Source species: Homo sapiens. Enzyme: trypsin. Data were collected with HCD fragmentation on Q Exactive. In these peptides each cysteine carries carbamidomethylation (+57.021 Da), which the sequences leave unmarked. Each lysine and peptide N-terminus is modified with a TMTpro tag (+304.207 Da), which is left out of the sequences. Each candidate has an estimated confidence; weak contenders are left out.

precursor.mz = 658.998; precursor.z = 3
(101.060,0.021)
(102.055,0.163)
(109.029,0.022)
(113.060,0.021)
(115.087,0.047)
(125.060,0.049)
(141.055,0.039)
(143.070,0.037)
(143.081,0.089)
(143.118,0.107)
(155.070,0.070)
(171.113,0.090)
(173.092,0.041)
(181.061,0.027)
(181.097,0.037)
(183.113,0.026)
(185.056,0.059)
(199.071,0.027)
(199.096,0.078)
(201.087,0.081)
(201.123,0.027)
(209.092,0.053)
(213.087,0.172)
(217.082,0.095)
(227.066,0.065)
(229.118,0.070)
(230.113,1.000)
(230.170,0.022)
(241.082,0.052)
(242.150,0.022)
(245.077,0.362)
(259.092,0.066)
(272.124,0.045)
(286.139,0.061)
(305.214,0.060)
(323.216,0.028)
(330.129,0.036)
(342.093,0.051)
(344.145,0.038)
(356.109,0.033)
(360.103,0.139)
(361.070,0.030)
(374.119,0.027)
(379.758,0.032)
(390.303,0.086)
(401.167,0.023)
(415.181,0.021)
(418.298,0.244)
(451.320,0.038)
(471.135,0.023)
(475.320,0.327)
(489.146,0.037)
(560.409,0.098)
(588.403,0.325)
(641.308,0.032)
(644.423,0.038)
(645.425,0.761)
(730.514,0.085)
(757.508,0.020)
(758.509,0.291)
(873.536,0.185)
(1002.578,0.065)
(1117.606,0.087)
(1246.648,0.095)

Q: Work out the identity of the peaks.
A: {"230.113": "y2", "418.298": "b1", "475.320": "b2", "588.403": "b3", "645.425": "b4", "758.509": "b5", "873.536": "b6", "1002.578": "b7", "1117.606": "b8", "1246.648": "b9", "213.087": "y2-17", "390.303": "a1", "560.409": "a3", "730.514": "a5", "115.087": "AA-28 internal", "143.081": "AA internal", "143.118": "GL-28 internal", "171.113": "GL internal", "173.092": "AE-28 internal", "201.087": "AE internal", "201.123": "ID-28 internal", "217.082": "DE-28 internal", "227.066": "DE-18 internal", "229.118": "ID internal", "241.082": "EE-18 internal", "242.150": "VAA internal", "245.077": "DE internal", "259.092": "EE internal", "272.124": "AAE internal", "286.139": "GID internal", "330.129": "AEE internal", "342.093": "DED-18 internal", "344.145": "DEV internal", "356.109": "EDE-18 internal", "360.103": "DED internal", "374.119": "EDE internal", "401.167": "AAEE internal", "415.181": "GIDE internal", "489.146": "DEDE internal", "102.055": "imm(E)", "305.214": "tag ion"}

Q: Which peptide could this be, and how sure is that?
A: LGLGIDEDEVAAEEPN
Confidence in the match: confident, 99%

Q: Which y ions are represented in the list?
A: y2.